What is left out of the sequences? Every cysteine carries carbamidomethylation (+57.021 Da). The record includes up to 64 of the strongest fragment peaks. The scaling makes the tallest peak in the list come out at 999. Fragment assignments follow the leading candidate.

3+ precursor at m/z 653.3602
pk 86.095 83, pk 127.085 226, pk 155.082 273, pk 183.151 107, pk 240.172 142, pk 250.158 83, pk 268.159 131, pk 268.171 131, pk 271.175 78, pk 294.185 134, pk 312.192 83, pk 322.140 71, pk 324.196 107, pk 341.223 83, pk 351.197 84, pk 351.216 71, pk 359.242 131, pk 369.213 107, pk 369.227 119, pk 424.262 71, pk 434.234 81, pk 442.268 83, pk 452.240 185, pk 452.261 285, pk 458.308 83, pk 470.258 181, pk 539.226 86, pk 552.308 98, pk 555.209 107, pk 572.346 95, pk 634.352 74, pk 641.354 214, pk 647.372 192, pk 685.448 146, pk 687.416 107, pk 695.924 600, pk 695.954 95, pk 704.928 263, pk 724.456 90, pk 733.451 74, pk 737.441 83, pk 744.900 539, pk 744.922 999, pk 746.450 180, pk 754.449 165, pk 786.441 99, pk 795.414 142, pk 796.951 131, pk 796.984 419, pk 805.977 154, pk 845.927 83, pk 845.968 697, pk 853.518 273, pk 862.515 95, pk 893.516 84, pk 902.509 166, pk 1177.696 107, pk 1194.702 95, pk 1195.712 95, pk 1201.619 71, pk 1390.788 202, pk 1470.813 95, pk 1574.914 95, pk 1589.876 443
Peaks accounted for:
- 359.24: y3
- 458.31: y4
- 572.35: y5
- 685.45: y6
- 744.90: y14^2+
- 1589.88: y15
- 845.97: y16^2+
- 902.51: y17^2+
- 634.35: y18^3+
- 155.08: b2
- 268.17: b3
- 369.21: b4
- 470.26: b5
- 271.18: y2-17
- 754.45: y7-98
- 552.31: y9-18^2+
- 1194.70: y12-98
- 1470.81: y14-18
- 695.92: y14-98^2+
- 746.45: y15-98^2+
- 796.95: y16-98^2+
- 853.52: y17-98^2+
- 250.16: b3-18
- 351.20: b4-18
- 127.09: a2
- 240.17: a3
- 442.27: a5
- 294.19: int(PLT-18)
- 312.19: int(PLT)
- 86.10: immonium L/I
- 1195.71: y12-98 isotope
Match: GPLTTPVGGGIRS[Phospho]LNVALR [highly likely, 95%]
Modified residues: phosphorylation on S13 | Molecular formula: C82H145N26O27P | Theoretical neutral mass: 1957.0510 Da | Precursor mass error: +4.0 ppm | Explained intensity: 53% | Source protein: Isocitrate dehydrogenase [NADP] (icd, P08200) | Organism: Escherichia coli | Observed mass: 1957.059 Da | Order not fixed by the main ion series: P6-S13, A17-R19

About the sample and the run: Biological source: Escherichia coli. Recorded for this sample: extract: phosphopeptide enrichment. The proteins had been digested by trypsin. Acquisition was done on TripleTOF 5600.